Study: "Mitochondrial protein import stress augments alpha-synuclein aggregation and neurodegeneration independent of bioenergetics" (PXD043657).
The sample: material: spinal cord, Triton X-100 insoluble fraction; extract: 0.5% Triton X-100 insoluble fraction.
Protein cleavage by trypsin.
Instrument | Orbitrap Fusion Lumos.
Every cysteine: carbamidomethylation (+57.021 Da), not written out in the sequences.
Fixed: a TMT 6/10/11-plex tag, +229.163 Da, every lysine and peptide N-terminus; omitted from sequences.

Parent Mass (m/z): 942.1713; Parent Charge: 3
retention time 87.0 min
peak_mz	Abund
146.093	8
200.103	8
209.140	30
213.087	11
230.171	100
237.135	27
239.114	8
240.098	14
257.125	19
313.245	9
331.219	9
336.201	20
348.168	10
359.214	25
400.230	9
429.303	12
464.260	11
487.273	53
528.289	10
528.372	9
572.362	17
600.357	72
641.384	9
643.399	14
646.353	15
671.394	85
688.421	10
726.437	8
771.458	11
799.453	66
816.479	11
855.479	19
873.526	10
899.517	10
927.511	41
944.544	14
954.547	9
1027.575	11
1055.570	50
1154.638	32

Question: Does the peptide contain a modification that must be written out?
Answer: Yes; oxidation on M12.

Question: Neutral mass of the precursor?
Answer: Applying (m/z − 1.00728) × 3 yields 2823.492 Da.

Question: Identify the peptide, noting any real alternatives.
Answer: EQLAQQQVHVEM(ox)DVAKPDLTA
Probability correct: 98%

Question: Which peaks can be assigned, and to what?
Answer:
ion	m/z
int AQ	200.103
int VH-CO	209.140
int PD	213.087
cleaved tag	230.171
int VH	237.135
int QQ	257.125
a1	331.219
int VHV	336.201
b1	359.214
int AK	429.303
int QVHV	464.260
b2	487.273
int VAK	528.372
a3	572.362
b3	600.357
int AKPD	641.384
a4	643.399
b9²⁺	646.353
b4	671.394
a5	771.458
b5	799.453
y6	873.526
a6	899.517
b6	927.511
a7	1027.575
b7	1055.570
b8	1154.638